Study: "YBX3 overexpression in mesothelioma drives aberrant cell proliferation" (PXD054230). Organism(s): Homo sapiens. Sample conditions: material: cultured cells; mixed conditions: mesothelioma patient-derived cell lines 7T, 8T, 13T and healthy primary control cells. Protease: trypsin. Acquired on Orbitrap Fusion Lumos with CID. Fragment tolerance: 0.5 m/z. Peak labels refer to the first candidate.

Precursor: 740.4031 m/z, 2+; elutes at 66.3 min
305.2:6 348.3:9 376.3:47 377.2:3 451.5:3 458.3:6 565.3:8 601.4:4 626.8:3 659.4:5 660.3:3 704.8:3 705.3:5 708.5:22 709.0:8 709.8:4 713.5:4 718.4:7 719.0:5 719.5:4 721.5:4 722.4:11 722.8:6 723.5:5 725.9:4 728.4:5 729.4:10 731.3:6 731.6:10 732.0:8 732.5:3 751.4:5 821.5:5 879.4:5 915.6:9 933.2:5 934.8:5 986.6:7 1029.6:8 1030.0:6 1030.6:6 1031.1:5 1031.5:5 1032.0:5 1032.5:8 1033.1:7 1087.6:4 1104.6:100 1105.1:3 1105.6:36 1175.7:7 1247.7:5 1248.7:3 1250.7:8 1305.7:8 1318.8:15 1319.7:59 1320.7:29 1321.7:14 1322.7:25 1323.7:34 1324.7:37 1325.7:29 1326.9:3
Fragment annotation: {"y5+": 565.3, "y6+": 751.4, "y9+": 1104.6, "b1+": 376.3, "b3+": 601.4, "b4+": 729.4, "b5+": 915.6, "b6+": 986.6, "b9+": 1305.7, "a1+": 348.3, "prec-H2O++": 731.6, "b1+ isotope": 377.2}
ID: (tmtpro)-APQQWATFAR (0.99)
Modifications: a TMTpro tag on the N-terminus | Formula: C62[13C]7H103N17[15N]2O17 | Monoisotopic mass: 1478.7955 Da | Precursor error: -2.6 ppm | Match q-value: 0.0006 | Protein: Large ribosomal subunit protein uL13m (MRPL13, Q9BYD1) | Measured neutral mass: 1478.792 Da